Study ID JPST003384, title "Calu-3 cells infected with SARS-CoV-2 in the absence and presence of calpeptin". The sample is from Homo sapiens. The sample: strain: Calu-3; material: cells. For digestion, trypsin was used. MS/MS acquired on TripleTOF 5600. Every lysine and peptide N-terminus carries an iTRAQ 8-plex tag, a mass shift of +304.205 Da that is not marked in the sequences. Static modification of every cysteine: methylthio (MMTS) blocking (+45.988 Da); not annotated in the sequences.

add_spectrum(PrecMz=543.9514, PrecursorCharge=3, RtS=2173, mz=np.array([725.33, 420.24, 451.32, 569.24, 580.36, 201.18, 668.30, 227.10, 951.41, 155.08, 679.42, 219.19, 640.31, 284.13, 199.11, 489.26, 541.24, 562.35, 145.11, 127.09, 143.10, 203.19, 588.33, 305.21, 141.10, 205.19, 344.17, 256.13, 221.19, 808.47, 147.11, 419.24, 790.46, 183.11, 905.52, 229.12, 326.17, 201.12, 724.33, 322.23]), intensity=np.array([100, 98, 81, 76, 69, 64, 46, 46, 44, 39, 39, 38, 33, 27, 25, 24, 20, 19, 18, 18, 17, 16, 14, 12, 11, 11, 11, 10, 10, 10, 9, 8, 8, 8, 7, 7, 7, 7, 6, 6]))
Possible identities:
1. DCVGPEVEK, 99%
Modified residues: only the fixed ones
Molecular formula: C55[13C]14H116N16[15N]2O22S2
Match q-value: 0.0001
From protein: Phosphoglycerate kinase 1 (PGK1, P00558)
Taxon: Homo sapiens
Measured neutral mass: 1628.832 Da
Peak identities: {"internal-GP-CO": 127.09, "internal-GP": 155.08, "internal-PE-CO": 199.11, "internal-EV-CO": 201.12, "internal-PE": 227.10, "internal-EV": 229.12, "intact tag": 305.21, "internal-PEV": 326.17, "b1+": 420.24, "y1+": 451.32, "a2+": 541.24, "y2-H2O+": 562.35, "b2+": 569.24, "y2+": 580.36, "a3+": 640.31, "b3+": 668.30, "y3+": 679.42, "b4+": 725.33, "y4-H2O+": 790.46, "y4+": 808.47, "y5+": 905.52, "b6+": 951.41}